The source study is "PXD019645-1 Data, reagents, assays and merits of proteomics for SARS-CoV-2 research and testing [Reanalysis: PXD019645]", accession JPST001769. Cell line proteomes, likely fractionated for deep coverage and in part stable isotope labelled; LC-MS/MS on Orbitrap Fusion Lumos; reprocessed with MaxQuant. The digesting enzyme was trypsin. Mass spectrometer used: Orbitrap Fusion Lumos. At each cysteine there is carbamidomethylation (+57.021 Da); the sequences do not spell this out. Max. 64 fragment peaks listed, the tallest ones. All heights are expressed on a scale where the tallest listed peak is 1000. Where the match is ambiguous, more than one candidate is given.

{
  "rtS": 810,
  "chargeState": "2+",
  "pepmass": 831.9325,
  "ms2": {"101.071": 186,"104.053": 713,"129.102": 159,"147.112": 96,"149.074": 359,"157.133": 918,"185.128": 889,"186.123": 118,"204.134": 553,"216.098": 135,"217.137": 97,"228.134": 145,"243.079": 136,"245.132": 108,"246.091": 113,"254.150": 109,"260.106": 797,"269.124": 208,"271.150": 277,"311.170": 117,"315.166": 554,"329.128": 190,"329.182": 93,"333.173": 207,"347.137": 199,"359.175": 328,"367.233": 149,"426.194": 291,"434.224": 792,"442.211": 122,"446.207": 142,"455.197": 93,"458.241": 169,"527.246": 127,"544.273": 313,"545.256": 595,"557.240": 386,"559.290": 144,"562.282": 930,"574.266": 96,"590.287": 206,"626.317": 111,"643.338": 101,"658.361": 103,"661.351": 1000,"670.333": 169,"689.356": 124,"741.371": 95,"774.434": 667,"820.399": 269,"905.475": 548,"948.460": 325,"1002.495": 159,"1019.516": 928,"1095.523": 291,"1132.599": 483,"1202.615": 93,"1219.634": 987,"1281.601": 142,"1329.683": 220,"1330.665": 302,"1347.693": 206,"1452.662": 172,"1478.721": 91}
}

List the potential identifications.
ALMQSLNMLVQTEGK
Certainty: 0.99

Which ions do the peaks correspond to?
imm(Q) (101.071), imm(M) (104.053), y1-H2O (129.102), y1 (147.112), a2 (157.133), b2 (185.128), y2-H2O (186.123), y2 (204.134), internal QS (216.098), internal LM-CO (217.137), internal LN (228.134), internal LM (245.132), internal NM (246.091), internal MQ (260.106), internal QSL-H2O (311.170), y3-H2O (315.166), internal MQS-H2O (329.128), internal QSL (329.182), y3 (333.173), internal MQS (347.137), internal LNM (359.175), y4 (434.224), internal SLNM (446.207), internal NMLV (458.241), y5-H2O (544.273), y5-NH3 (545.256), y5 (562.282), y6-H2O (643.338), y6 (661.351), y7 (774.434), y8 (905.475), y9 (1019.516), y10 (1132.599), y11-NH3 (1202.615), y11 (1219.634), y12-H2O (1329.683), y12 (1347.693), y13 (1478.721)

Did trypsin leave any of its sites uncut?
No missed sites.

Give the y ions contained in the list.
y1, y2, y3, y4, y5, y6, y7, y8, y9, y10, y11, y12 and y13.

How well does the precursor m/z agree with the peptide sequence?
By calculation the m/z is 831.9313, which means an error of +1.4 ppm.